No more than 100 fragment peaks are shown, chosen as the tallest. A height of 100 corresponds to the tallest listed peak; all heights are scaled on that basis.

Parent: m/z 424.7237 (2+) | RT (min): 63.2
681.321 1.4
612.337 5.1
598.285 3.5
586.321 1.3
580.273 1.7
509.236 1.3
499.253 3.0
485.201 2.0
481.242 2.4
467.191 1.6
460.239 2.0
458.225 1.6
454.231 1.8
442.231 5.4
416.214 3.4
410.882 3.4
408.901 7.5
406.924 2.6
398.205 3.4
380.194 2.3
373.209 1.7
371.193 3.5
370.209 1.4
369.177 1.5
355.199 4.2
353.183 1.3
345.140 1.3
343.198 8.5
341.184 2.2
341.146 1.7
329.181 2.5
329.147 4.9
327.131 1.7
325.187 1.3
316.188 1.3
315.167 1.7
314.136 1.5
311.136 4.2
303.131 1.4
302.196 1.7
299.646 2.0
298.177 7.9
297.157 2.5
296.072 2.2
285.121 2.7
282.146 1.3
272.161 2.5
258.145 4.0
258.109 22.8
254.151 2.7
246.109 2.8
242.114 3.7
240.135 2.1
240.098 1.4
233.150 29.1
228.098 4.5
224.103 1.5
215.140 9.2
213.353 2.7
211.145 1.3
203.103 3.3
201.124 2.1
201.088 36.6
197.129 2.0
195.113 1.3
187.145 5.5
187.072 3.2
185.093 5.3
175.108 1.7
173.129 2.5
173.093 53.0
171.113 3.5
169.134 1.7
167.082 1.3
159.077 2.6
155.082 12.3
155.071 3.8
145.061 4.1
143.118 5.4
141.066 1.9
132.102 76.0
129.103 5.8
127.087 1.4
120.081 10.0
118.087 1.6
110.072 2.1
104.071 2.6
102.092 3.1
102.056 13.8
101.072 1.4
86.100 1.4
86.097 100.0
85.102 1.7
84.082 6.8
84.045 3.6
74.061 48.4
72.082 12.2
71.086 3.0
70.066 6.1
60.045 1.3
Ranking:
- AEGLSGTTL, probability 0.99
Calculated mass: 847.4287 Da | Error: +4.9 ppm | Intensity explained: 70% | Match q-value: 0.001 | Order not shown by the fragments: A1-E2, G6-T7
Labelled peaks:
132.102 → y1
233.150 → y2
201.088 → b2
258.109 → b3
371.193 → b4
458.225 → b5
215.140 → y2-H2O
316.188 → y3-H2O
373.209 → y4-H2O
460.239 → y5-H2O
240.098 → b3-H2O
353.183 → b4-H2O
598.285 → b7-H2O
173.093 → a2
343.198 → a4
416.214 → p-NH3++
141.066 → int(GT-H2O)
143.118 → int(GL-CO)
145.061 → int(SG)
159.077 → int(GT)
171.113 → int(GL)
173.129 → int(LS-CO)
175.108 → int(TT-CO)
185.093 → int(TT-H2O)
187.072 → int(EG)
201.124 → int(LS)
203.103 → int(TT)
228.098 → int(SGT-H2O)
240.135 → int(GLS-H2O)
246.109 → int(SGT)
258.145 → int(GLS)
315.167 → int(GLSG)
60.045 → immonium S
74.061 → immonium T
84.045 → immonium E-H2O
86.097 → immonium L/I
102.056 → immonium E

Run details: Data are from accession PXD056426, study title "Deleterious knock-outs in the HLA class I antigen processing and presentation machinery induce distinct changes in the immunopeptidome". The sample originates from Homo sapiens. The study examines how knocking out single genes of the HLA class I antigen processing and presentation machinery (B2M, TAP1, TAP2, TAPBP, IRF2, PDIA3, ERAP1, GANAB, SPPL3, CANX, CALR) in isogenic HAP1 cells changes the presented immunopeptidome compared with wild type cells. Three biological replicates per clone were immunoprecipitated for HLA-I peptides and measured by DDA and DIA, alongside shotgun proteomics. Recorded for this sample: strain: HAP1; material: cultured cells; extract: HLA class I immunopeptides (W6/32 immunoprecipitation). Protease digestion: not performed. The fragmentation method was HCD, and the measurements were made on Q Exactive HF.